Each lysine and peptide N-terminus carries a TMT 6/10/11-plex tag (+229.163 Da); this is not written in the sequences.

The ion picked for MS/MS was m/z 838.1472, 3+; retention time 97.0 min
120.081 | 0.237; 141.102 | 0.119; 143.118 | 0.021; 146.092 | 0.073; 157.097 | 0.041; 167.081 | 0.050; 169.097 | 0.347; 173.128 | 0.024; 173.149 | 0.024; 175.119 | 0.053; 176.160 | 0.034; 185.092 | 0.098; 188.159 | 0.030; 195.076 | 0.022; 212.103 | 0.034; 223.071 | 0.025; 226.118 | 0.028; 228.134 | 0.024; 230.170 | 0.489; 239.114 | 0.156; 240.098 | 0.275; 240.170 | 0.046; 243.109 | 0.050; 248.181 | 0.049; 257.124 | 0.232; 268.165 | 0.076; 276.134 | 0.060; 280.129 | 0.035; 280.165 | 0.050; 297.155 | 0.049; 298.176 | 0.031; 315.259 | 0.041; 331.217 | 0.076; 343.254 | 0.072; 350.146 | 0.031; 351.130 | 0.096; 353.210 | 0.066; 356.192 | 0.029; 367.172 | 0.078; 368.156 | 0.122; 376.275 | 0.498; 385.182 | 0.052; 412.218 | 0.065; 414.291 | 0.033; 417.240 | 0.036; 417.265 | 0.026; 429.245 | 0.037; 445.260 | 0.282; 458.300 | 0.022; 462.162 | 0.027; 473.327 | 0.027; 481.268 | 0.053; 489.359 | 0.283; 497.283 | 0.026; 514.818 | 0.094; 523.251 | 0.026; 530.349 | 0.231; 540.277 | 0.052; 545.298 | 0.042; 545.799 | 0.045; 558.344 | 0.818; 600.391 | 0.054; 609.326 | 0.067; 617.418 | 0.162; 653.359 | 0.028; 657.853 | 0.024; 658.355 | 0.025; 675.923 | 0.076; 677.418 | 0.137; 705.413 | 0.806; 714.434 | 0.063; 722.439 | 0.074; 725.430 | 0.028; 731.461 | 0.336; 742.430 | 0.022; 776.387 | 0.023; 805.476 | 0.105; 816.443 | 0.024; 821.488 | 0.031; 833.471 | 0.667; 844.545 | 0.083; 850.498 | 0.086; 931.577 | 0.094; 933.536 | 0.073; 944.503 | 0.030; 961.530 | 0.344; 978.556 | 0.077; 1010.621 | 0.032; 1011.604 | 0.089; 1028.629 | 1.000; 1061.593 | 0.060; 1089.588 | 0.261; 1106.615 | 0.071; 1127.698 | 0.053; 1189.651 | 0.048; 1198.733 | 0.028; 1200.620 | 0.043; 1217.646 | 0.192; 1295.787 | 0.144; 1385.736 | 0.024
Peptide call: TNLFQQQQPAVPSINQLK - 0.99
Elemental formula: C107[13C]8H188N28[15N]2O32
Precursor mass error: -0.7 ppm
Backbone bonds with an ion: 17 of 17
From protein: FI19443p1 (lqf, Q9VS85)
Position in protein: 585-602
Organism: Drosophila melanogaster
Measured neutral mass: 2511.420 Da
Order not fixed by the main ion series: none
Explained peaks:
ion	m/z
y1	376.28
y2	489.36
y3	617.42
y4	731.46
y5	844.55
y6	931.58
y7	1028.63
y7^2	514.82
y8	1127.70
y9	1198.73
y10	1295.79
b1	331.22
b2	445.26
b3	558.34
b4	705.41
b5	833.47
b6	961.53
b7	1089.59
b8	1217.65
b10	1385.74
y3-NH3	600.39
y4-NH3	714.43
y7-H2O	1010.62
y7-NH3	1011.60
b5-NH3	816.44
b6-NH3	944.50
b8-NH3	1200.62
a2	417.27
a3	530.35
a4	677.42
a5	805.48
a6	933.54
a7	1061.59
a8	1189.65
int. PA-CO	141.10
int. PS-CO	157.10
int. PS-H2O	167.08
int. PA	169.10
int. PS	185.09
int. QP	226.12
int. NL	228.13
int. NQ	243.11
int. QQ	257.12
int. PAV	268.17
int. FQ	276.13
int. PSI-H2O	280.17
int. QPA	297.16
int. PSI	298.18
int. INQ	356.19
int. QQQ	385.18
int. PSIN	412.22
int. PSINQ	540.28
int. PSINQL	653.36
imm F	120.08
cleaved tag	230.17

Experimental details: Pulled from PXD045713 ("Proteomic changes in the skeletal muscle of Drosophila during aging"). Taxonomy: Drosophila melanogaster. Digestion of the proteins employed trypsin. For these measurements the instrument was Orbitrap Fusion and fragmentation was done by HCD.